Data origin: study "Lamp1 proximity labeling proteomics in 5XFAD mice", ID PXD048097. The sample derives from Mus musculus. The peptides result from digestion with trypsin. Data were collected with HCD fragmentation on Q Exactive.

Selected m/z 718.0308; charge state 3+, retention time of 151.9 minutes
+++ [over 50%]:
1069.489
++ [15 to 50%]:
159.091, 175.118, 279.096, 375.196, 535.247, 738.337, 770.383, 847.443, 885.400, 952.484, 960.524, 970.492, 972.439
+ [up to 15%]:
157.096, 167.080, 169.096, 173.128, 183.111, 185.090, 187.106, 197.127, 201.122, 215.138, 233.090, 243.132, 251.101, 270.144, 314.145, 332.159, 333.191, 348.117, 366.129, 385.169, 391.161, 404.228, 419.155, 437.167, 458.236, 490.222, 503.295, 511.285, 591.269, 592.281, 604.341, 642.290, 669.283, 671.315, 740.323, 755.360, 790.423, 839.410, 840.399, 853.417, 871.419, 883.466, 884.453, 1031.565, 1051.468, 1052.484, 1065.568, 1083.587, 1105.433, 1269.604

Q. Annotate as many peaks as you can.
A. 157.10 = internal PS-CO, 167.08 = internal PS-H2O, 173.13 = internal IS-CO, 175.12 = y1, 183.11 = internal IS-H2O, 185.09 = internal PS, 197.13 = internal PV, 201.12 = internal IS, 314.15 = internal PSF-H2O, 332.16 = internal PSF, 375.20 = y3, 490.22 = y4, 511.29 = b5, 535.25 = y9²⁺, 591.27 = y5, 642.29 = internal PVADC[Carbamidomethyl]V, 671.32 = b6, 738.34 = y6, 770.38 = b7, 883.47 = b8, 885.40 = y7, 952.48 = b9-H2O, 970.49 = b9, 972.44 = y8, 1065.57 = b10-H2O, 1069.49 = y9, 1083.59 = b10, 1269.60 = y11

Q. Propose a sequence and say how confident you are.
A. KPVADC[Carbamidomethyl]VISIPSFFTDAER
Conf.: 0.99
Probable co-eluting peptide: YDSAPATDGSGTALGWTVAWK, charge 3, m/z 718.67; its peaks: 279.10 = b2, 333.19 = y2, 366.13 = b3, 404.23 = y3, 437.17 = b4, 503.30 = y4, 604.34 = y5, 790.42 = y6, 847.44 = y7, 960.52 = y8, 1031.57 = y9